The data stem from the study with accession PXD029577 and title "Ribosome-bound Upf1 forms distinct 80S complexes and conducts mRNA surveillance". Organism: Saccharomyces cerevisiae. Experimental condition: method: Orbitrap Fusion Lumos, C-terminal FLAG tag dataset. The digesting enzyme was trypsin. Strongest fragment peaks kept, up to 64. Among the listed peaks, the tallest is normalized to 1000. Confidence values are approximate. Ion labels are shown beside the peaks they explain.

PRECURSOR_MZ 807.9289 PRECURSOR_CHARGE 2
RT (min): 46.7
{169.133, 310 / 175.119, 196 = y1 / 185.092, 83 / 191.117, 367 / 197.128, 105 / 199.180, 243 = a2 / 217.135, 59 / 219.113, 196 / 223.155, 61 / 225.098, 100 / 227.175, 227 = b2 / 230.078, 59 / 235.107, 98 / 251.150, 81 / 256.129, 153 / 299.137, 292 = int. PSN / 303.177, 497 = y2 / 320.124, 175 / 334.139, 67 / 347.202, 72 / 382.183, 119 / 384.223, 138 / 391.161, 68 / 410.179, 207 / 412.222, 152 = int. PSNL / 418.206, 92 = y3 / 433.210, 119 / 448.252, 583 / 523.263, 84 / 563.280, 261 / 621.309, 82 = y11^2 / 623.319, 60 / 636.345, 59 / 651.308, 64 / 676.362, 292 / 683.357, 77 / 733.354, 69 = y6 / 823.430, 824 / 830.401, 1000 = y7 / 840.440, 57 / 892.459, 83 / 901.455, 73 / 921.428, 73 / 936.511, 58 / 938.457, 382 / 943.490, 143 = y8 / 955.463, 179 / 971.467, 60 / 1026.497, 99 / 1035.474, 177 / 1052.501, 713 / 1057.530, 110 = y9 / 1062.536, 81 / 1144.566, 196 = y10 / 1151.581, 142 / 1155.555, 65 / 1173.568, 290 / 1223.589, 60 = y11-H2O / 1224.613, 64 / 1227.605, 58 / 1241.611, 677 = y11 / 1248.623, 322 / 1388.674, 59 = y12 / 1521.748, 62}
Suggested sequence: LLFPSNLPSIDDQR, 0.99
PTMs: none
Chemical formula: C72H115N19O23
Explained intensity: 34%
Backbone bonds with an ion: 10 of 13
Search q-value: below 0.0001
Protein match: Phosphatidylinositol N-acetylglucosaminyltransferase subunit GPI15 (GPI15, P53961)
Organism: Saccharomyces cerevisiae
Precursor neutral mass: 1613.843 Da
Order taken from the database: S9-D11